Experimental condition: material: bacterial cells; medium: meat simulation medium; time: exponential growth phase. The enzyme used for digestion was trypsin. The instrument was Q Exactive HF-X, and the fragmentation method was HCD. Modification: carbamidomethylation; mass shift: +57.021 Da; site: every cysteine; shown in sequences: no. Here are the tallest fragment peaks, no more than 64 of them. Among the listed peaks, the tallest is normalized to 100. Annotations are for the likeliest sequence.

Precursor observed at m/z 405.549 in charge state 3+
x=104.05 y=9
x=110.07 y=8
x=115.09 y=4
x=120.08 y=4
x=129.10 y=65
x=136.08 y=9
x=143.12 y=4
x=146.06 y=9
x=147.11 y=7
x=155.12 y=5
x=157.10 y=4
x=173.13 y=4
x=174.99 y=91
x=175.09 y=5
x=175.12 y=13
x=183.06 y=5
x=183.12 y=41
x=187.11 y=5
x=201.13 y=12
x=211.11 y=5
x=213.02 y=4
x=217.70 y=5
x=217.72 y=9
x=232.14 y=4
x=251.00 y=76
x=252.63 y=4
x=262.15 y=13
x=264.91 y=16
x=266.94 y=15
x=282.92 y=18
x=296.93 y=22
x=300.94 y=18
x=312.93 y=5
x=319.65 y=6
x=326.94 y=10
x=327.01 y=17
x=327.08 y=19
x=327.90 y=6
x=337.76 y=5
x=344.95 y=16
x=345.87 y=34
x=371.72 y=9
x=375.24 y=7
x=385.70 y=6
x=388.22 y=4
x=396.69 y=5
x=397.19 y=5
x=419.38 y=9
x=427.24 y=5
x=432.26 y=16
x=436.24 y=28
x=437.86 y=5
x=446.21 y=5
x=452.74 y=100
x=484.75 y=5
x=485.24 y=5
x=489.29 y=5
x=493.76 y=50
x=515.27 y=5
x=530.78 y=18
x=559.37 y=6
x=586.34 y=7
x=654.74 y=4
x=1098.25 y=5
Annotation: 175.12 = y1, 232.14 = y2, 489.29 = y5, 586.34 = y6, 371.72 = y7^2, 436.24 = y8^2, 493.76 = y9^2, 427.24 = y8-H2O^2, 484.75 = y9-H2O^2, 485.24 = y9-NH3^2, 211.11 = b2-H2O, 201.13 = a2
Top hit: EVDERPTGVGR, 99%
Calculated monoisotopic mass: 1213.6051 Da; Share of listed intensity explained: 16%; Bonds covered: 7 of 10; Precursor neutral mass: 1213.625 Da; Residues whose order the peaks leave open: E1-V2, T7-V9